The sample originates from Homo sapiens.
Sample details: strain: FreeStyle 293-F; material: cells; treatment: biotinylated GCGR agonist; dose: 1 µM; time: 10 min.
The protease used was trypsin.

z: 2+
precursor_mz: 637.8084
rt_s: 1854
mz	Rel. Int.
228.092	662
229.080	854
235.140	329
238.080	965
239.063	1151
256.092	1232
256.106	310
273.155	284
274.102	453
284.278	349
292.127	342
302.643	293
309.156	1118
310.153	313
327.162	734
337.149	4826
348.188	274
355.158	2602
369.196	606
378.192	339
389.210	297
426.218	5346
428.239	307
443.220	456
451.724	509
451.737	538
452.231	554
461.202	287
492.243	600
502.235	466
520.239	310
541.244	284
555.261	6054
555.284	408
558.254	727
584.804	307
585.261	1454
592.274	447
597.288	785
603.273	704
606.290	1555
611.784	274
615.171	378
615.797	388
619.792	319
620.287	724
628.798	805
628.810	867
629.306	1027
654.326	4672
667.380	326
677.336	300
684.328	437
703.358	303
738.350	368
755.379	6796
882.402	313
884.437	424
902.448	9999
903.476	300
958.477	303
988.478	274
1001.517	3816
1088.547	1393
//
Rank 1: (cam)-ESVFTVEGGHR, probability 0.70; else E(cam)SVFTVEGGHR, probability 0.20
Same sequence; the site is what is uncertain.
Protein match: Prohibitin-2 (PHB2, Q99623) | Position in protein: 38-48 | Organism: Homo sapiens
Fragment matches for the leading candidate: 256.092 [b2-H2O] | 274.102 [b2] | 348.188 [int. VFT] | 355.158 [b3-H2O] | 369.196 [y3] | 378.192 [y7++] | 426.218 [y4] | 443.220 [y8-NH3++] | 451.724 [y8++] | 492.243 [a4] | 502.235 [b4-H2O] | 520.239 [b4] | 555.261 [y5] | 603.273 [b5-H2O] | 628.810 [p-H2O++] | 629.306 [p-NH3++] | 654.326 [y6] | 738.350 [y7-NH3] | 755.379 [y7] | 884.437 [y8-H2O] | 902.448 [y8] | 1001.517 [y9] | 1088.547 [y10]